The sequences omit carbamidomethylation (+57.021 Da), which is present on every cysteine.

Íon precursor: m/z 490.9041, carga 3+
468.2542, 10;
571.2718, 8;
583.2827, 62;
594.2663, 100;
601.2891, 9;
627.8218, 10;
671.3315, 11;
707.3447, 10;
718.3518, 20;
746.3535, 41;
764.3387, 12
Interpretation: ESIRDYLSNW(+31.99)R, probability 0.85
Modified residues: dioxidation on W10; Chemical formula: C63H95N19O22; Calculated mass: 1469.6899 Da; Bonds covered: 6 of 10; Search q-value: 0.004; Observed mass: 1469.690 Da; Stretches of unproven order: R4-D5, S8-R11
Peaks accounted for:
594.2663  y4
707.3447  y5
571.2718  y8 2+
627.8218  y9 2+
671.3315  y10 2+
601.2891  b5
468.2542  b4-H2O
583.2827  b5-H2O
746.3535  b6-H2O

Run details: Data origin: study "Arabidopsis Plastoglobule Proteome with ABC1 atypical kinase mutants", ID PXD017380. The biological source of the sample is Arabidopsis thaliana. Recorded for this sample: strain: Col-0; time: 2.5 weeks growth; medium: soil, 16 hour photoperiod. The peptides result from digestion with trypsin. For these measurements the instrument was Q Exactive.